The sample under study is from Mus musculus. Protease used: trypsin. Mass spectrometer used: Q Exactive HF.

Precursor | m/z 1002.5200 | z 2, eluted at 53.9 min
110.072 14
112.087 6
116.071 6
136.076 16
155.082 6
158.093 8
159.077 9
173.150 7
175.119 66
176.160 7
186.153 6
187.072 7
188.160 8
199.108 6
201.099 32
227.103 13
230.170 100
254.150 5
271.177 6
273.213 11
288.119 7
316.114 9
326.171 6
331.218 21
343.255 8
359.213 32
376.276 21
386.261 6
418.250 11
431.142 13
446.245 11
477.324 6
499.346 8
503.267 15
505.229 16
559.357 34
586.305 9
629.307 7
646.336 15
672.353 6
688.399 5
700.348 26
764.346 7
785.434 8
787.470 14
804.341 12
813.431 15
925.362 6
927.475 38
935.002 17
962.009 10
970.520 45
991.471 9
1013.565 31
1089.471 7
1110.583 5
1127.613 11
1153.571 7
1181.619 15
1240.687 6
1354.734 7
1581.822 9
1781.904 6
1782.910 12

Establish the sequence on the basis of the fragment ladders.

With a charge of 2+, the precursor at m/z 1002.5200 amounts to 2003.025 Da as a neutral molecule.

With water plus a proton (19.018) as the starting point, the y ladder from the C-terminus reads:
y1 175.119: +156.101 = R
y(n) 559.357: +384.238 = residues left unassigned
y(n) 688.399: +129.042 = E
y(n) 787.470: +99.071 = V
y(n) 1013.565: +226.095 = a mass that would fit E + P
y(n) 1127.613: +114.048 = N
y(n) 1240.687: +113.074 = L/I
y(n) 1354.734: +114.047 = N
Whole peptide (MH+) minus the last y ion: 649.30 = residues left unassigned

b ions: N-terminus first, starting mass one proton (1.007):
b1 359.213: +358.206 = E with the terminal +229.16
b2 446.245: +87.032 = S
b3 503.267: +57.022 = G
b5 764.346: +261.079 = a mass that would fit C(+57.02) + T, or M(+15.99) + N
b7 991.471: +227.125 = a mass that would fit A + R, or L/I + N, or Q + V

b 503.267 plus y 1354.734 differs from the neutral mass plus two protons by 147.04 = M(+15.99)

These singly charged ions give only part of the sequence: [+229.1629]-ESGM[+15.9949]NLN[226.095 Da]VE[384.238 Da]R. Mass does not tell L from I, so L stands for either.

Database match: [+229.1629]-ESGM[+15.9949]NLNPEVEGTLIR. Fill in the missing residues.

Gap 226.095 -> PE (226.095)
Gap 384.238 -> GTLI (384.237)
The peptide's calculated mass is 2003.020 Da.

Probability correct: 99%
Peak annotations: 175.119 -> y1 +R, 559.357 -> y5, 688.399 -> y6 +E, 787.470 -> y7 +V, 1013.565 -> y9 +PE, 1127.613 -> y10 +N, 1240.687 -> y11 +L, 1354.734 -> y12 +N, 359.213 -> b1 +[+229.1629]-E, 446.245 -> b2 +S, 503.267 -> b3 +G, 764.346 -> b5 +M[+15.9949]N, 991.471 -> b7 +LN, 158.093 -> y1-17, 271.177 -> y2-17, 1110.583 -> y10-17, 1581.822 -> y15-64, 586.305 -> b4-64, 700.348 -> b5-64, 813.431 -> b6-64, 927.475 -> b7-64, 1153.571 -> b9-64, 331.218 -> a1, 418.250 -> a2, 970.520 -> prec-64^2, 288.119 -> internal-EGT, 326.171 -> internal-PEV, 112.087 -> R-17 immonium, 230.170 -> tag ion